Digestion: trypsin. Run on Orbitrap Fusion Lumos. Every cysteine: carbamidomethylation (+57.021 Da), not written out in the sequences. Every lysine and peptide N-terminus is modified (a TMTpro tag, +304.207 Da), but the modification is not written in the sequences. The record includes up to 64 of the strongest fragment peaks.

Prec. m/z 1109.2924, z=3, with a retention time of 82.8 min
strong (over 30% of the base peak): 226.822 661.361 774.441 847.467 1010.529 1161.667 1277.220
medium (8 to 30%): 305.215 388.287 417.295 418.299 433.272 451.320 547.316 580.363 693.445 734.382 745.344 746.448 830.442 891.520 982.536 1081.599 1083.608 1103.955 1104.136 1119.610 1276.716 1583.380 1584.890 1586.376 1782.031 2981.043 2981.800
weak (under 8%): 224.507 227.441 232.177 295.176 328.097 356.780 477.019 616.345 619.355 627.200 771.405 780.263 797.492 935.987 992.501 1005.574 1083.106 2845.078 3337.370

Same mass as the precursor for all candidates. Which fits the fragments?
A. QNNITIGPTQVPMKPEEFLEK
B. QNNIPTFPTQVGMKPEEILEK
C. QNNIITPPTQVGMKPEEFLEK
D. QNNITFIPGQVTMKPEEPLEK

(B)
The counts of b and y ions that match are 8 for A, 15 for B, 8 for C and 8 for D.

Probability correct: 99%
Assigned peaks:
  305.215 cleaved tag
  433.272 b1+
  451.320 y1+
  547.316 b2+
  580.363 y2+
  661.361 b3+
  693.445 y3+
  746.448 a4+
  774.441 b4+
  797.492 y8++
  891.520 y10++
  1083.106 b14++
  1083.608 b14++ isotope
  1104.136 y14++
  1119.610 b7+
  1161.667 y7+
  1276.716 y17++
  1277.220 y17++ isotope
  1782.031 y10+